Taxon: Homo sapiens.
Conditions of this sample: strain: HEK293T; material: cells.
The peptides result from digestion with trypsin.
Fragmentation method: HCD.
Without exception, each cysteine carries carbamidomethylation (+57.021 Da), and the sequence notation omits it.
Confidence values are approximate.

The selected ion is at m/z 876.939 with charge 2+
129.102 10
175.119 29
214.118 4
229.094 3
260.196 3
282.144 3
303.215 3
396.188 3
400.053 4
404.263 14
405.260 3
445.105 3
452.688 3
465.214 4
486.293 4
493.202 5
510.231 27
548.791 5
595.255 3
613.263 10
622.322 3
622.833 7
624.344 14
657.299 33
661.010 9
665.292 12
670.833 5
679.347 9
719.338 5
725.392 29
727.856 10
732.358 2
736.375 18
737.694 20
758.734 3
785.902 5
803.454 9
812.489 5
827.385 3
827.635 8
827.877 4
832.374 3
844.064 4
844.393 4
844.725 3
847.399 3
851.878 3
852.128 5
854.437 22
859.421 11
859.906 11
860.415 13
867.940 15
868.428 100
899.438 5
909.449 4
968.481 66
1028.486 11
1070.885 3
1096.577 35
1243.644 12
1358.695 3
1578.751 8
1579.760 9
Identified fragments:
ion	m/z
y(1)	175.119
y(2)	303.215
y(3)	404.263
y(5)	624.344
y(6)	725.392
y(7)	854.437
y(8)	968.481
y(9)	1096.577
y(9)++	548.791
y(10)	1243.644
y(10)++	622.322
y(11)++	679.347
y(12)++	736.375
y(13)++	785.902
b(3)	282.144
b(4)	396.188
b(5)	510.231
b(6)	657.299
b(8)	899.438
b(9)	1028.486
b(14)	1578.751
y(11)-NH3++	670.833
y(12)-NH3++	727.856
b(5)-NH3	493.202
prec-H2O++	867.940
prec-NH3++	868.428
int. VN	214.118
int. NN	229.094
b(14) M+1	1579.760
Match: (pyro)-QAVNNFKNETGYTKR
Probability correct: 99%
Mods: cyclisation to pyroglutamate on the N-terminus; Share of listed intensity explained: 71%; Bonds covered: 12 of 14; Taxon: Homo sapiens; Residues whose order the peaks leave open: Q1-A2, G11-Y12